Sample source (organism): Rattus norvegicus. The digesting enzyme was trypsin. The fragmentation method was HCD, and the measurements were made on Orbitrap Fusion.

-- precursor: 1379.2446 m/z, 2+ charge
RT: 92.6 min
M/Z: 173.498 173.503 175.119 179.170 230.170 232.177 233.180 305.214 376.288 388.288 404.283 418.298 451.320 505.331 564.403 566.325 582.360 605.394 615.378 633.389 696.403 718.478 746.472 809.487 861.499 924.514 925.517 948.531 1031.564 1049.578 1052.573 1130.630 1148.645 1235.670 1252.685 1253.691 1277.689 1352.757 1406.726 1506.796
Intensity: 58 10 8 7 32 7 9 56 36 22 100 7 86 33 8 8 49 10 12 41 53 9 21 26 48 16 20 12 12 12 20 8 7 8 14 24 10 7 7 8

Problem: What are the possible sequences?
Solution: (tmtpro)-VTQLDSTVEEVSLQDINMK(tmtpro)
Match probability: 99%
Other candidates: nothing close

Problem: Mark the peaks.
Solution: intact tag 305.214 | a1 376.288 | b1 404.283 | y1 451.320 | b2 505.331 | y2 582.360 | a3 605.394 | b3-18 615.378 | b3 633.389 | y3 696.403 | a4 718.478 | b4 746.472 | y4 809.487 | b5 861.499 | y5 924.514 | b6 948.531 | b7-18 1031.564 | b7 1049.578 | y6 1052.573 | b8-18 1130.630 | b8 1148.645 | y8-17 1235.670 | y8 1252.685 | b9 1277.689 | b10 1406.726

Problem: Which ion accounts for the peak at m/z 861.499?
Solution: The signal at m/z 861.499 is annotated b5: the first 5 residues (VTQLD), charge 1+.

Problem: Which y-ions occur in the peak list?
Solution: y1, y2, y3, y4, y5, y6 and y8.

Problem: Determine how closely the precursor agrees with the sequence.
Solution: Calculation gives m/z 1379.2454, hence an error of -0.6 ppm.

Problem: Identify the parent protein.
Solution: Wiskott-Aldrich syndrome protein family member (Wasf3, M0R7F3), residues 80 to 98.